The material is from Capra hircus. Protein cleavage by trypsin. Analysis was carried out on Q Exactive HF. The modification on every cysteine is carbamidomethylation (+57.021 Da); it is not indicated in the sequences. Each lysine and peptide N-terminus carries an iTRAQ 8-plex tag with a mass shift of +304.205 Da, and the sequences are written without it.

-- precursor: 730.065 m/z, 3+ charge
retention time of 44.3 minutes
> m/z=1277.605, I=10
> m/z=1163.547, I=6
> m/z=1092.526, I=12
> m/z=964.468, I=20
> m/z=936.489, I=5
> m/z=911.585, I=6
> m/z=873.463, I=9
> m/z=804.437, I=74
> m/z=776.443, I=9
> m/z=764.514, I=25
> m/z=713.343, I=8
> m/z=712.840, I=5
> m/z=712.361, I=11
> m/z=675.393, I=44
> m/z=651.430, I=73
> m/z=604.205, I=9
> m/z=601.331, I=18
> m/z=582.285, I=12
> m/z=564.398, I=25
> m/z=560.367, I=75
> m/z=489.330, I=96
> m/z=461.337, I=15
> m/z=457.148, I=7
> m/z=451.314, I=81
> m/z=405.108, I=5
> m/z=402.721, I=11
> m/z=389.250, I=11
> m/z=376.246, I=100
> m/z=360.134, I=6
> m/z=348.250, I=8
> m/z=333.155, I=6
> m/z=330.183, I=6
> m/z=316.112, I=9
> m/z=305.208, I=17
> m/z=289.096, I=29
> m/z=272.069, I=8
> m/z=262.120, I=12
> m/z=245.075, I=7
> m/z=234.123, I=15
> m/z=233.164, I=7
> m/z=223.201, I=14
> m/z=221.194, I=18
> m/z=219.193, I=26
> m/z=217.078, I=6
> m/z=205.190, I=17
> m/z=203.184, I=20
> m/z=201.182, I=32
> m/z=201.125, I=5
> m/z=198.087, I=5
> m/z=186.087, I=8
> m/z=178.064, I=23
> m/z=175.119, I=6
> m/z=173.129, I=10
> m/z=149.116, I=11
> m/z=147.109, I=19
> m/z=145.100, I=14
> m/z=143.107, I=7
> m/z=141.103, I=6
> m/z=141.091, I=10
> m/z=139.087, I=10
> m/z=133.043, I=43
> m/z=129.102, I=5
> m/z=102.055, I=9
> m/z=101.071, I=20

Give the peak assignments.
mz,ion
101.07,imm. Q
102.06,imm. E
133.04,imm. C(cam)
186.09,internal-AN
245.08,internal-N(deam)E
289.10,internal-CQ
305.21,tag ion
316.11,internal-AN(deam)E
333.16,internal-ANF
348.25,a1
376.25,b1
405.11,internal-N(deam)EC
451.31,y1
461.34,a2
489.33,b2
560.37,b3
564.40,y2
651.43,y3
675.39,b4
764.51,y4
776.44,a5
804.44,b5
911.59,y5
964.47,b6
1092.53,b7
1163.55,b8
1277.61,b9

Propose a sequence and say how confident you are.
AIAN(deam)ECQANFISIK
Conf.: firm